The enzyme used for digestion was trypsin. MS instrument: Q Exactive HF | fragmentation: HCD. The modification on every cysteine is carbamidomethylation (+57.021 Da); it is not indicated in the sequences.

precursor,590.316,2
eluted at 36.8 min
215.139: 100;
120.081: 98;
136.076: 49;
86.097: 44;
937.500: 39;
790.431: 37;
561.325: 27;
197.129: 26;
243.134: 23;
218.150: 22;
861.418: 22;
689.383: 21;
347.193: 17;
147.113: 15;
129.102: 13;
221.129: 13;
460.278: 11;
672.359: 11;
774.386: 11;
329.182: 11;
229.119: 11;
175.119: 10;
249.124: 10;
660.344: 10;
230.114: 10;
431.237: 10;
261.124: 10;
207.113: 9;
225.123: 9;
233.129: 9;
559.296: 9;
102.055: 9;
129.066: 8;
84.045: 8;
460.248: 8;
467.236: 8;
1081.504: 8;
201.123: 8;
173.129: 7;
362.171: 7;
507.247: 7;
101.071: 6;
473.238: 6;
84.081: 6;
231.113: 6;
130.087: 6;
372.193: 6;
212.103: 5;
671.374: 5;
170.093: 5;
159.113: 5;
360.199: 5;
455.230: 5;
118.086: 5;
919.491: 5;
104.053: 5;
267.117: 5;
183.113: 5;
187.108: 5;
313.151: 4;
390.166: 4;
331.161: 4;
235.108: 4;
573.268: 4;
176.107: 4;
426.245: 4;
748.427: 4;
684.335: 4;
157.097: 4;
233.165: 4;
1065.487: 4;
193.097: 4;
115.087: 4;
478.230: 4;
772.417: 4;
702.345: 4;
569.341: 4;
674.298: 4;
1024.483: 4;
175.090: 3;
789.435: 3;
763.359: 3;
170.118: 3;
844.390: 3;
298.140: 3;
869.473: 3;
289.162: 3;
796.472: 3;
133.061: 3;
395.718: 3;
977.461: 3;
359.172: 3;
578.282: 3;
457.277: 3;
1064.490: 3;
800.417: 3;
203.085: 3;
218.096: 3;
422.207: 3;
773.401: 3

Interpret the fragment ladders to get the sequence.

The neutral mass calculated from the precursor m/z 590.316 and charge 2+ is 1178.617 Da.

y series, read from the C-terminus, starting from water plus a proton (19.018):
y1 147.113: +128.095 = K
y2 218.150: +71.037 = A
y3 347.193: +129.043 = E
y4 460.278: +113.085 = L/I
y5 561.325: +101.047 = T
y6 689.383: +128.058 = Q
y7 790.431: +101.048 = T
y8 937.500: +147.069 = F
MH+ - last y ion: 242.12 = maybe E + L/I, or K + N; order not shown

Together the steps give {242.12}FTQTLEAK, with each open stretch written as its mass. Any L could be I.

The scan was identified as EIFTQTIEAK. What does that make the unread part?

Gap 242.12 -> EI (242.127)
Whole peptide: calculated 1178.618 Da, measured 1178.617.

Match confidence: confident
Fragment ions: a2 (215.139), imm. F (120.081), imm. L/I (86.097), y8 (937.500), y7 (790.431), y5 (561.325), b2 (243.134), y2 (218.150), y6 (689.383), y3 (347.193), y1 (147.113), y1-18 (129.102), int(FT-28) (221.129), y4 (460.278), y6-17 (672.359), y3-18 (329.182), int(FT) (249.124), int(TQ) (230.114), b2-18 (225.123), a1 (102.055), imm. E-18 (84.045), y8-18^2+ (460.248), y2-17 (201.123), imm. Q (101.071), b4-18 (473.238), imm. K-17 (84.081), int(FT-18) (231.113), y1-17 (130.087), b3-18 (372.193), int(TQ-18) (212.103), y6-18 (671.374), y8-18 (919.491), int(TQT-18) (313.151), int(TQT) (331.161), int(FTQT) (478.230), y7-18 (772.417), b6-18 (702.345), y7^2+ (395.718), y7-17 (773.401)